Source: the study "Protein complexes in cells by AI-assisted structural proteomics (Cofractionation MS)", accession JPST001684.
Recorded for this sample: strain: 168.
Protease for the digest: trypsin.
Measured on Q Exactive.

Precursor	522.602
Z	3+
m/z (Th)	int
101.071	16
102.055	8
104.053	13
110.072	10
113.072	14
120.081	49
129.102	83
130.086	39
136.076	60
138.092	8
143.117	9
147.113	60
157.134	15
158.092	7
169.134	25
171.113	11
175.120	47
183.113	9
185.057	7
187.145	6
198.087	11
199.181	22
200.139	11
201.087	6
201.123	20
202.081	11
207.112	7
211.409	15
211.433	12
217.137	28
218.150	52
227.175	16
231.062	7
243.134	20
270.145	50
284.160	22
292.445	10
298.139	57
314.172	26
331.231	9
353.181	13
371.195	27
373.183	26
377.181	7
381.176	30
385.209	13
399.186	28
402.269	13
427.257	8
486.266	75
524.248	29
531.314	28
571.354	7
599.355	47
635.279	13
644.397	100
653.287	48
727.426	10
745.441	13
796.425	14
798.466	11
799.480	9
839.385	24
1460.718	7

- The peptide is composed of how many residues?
  Number of residues: 13.

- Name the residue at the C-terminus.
  R = arginine.

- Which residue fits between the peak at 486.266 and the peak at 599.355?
  The gap equals 113.089 and corresponds to leucine or isoleucine (L/I), which has a residue mass of 113.084.

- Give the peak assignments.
  y1 175.12; y3 377.18; y4 524.25; y5 653.29; y7 839.39; b3 373.18; b4 486.27; b5 599.36; y1-NH3 158.09; y5-H2O 635.28; b7-H2O 796.43; a5 571.35; imm. Q 101.07; imm. E 102.06; imm. F 120.08

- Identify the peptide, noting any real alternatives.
  RTDLIQSVEFSDR
Estimated probability: 99%

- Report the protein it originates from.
  Uncharacterized protein YnbB (ynbB, P94479), residues 320 to 332.